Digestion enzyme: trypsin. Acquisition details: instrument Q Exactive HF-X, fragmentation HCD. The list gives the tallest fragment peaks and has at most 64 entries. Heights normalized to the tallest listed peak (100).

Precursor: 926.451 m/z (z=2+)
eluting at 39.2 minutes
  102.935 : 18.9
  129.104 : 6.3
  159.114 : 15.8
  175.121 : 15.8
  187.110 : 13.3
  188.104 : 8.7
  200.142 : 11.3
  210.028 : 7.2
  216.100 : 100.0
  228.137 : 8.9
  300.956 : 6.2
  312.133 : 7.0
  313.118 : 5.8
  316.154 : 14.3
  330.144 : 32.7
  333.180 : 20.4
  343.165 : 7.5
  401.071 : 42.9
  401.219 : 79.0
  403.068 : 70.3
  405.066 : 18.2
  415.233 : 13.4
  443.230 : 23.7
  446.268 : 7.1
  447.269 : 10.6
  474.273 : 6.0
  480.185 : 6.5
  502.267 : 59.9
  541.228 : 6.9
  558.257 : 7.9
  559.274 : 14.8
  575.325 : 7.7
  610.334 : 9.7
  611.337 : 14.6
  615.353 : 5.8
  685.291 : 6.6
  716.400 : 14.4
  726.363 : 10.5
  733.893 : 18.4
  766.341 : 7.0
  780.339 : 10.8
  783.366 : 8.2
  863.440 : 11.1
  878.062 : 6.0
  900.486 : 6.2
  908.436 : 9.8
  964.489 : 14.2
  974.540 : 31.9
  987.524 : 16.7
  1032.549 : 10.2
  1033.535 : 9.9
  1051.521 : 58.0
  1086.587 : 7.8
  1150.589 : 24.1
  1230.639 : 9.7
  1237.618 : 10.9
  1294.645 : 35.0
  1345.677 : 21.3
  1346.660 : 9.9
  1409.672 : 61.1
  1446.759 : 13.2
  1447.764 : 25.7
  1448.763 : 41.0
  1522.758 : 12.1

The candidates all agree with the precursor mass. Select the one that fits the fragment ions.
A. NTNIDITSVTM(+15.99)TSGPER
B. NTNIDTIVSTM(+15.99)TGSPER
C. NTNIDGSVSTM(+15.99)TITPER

Choice C (NTNIDGSVSTM(+15.99)TITPER). Looking at matched b and y ions, we get 9 for A, 9 for B and 17 for C.

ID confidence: 0.99
Fragment assignments: 159.114 SV-CO internal; 175.121 y1; 187.110 SV internal; 188.104 a2; 200.142 NI-CO internal; 216.100 b2; 228.137 NI internal; 312.133 b3-H2O; 313.118 b3-NH3; 330.144 b3; 343.165 NID internal; 401.219 y3; 415.233 a4; 443.230 b4; 502.267 y4; 541.228 b5-NH3; 558.257 b5; 615.353 y5; 685.291 b7-NH3; 716.400 y6; 783.366 b8-H2O; 863.440 y7; 900.486 y8-CH4SO; 964.489 y8; 987.524 y9-CH4SO; 1051.521 y9; 1086.587 y10-CH4SO; 1150.589 y10; 1230.639 y12-CH4SO; 1237.618 y11; 1294.645 y12; 1345.677 y13-CH4SO; 1409.672 y13; 1522.758 y14